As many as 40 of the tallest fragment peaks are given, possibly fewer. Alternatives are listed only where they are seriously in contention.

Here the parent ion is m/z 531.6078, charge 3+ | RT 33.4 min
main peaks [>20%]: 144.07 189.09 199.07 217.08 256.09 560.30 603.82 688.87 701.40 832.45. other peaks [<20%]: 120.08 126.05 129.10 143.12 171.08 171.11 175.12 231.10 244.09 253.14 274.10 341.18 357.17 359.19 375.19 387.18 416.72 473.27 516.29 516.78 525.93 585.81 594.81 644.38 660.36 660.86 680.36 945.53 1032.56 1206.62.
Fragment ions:
175.12 y1 +R
516.29 y4 +NVQ
644.38 y5 +K
701.40 y6 +G
832.45 y7 +M
416.72 y7²⁺
945.53 y8 +L
473.27 y8²⁺
1032.56 y9 +S
516.78 y9²⁺
560.30 y10²⁺ +S
1206.62 y11 +S
603.82 y11²⁺
660.36 y12²⁺ +I
688.87 y13²⁺ +G
217.08 b2 +DT
274.10 b3 +G
387.18 b4 +I
594.81 y11-H2O²⁺
680.36 y13-NH3²⁺
199.07 b2-H2O
256.09 b3-H2O
189.09 a2
359.19 a4
525.93 prec-NH3³⁺
143.12 internal GI-CO
171.11 internal GI
375.19 internal ISSS
660.86 y12²⁺+i
Peptide matches: {"DTGISSSLMGKNVQR": 0.99}
Mods: none
Precursor error: +1.7 ppm
Matched intensity: 86%
Cleavages seen: 11 of 14
Protein: Alpha-protein kinase 1 (ALPK1, Q96QP1)
Protein positions: 515-529
Taxon: Homo sapiens
Neutral mass: 1591.802 Da
Order taken from the database: D1-T2, N12-Q14

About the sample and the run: Biological source: Homo sapiens. Enzymatic digestion was performed using trypsin. Fragmentation method: HCD.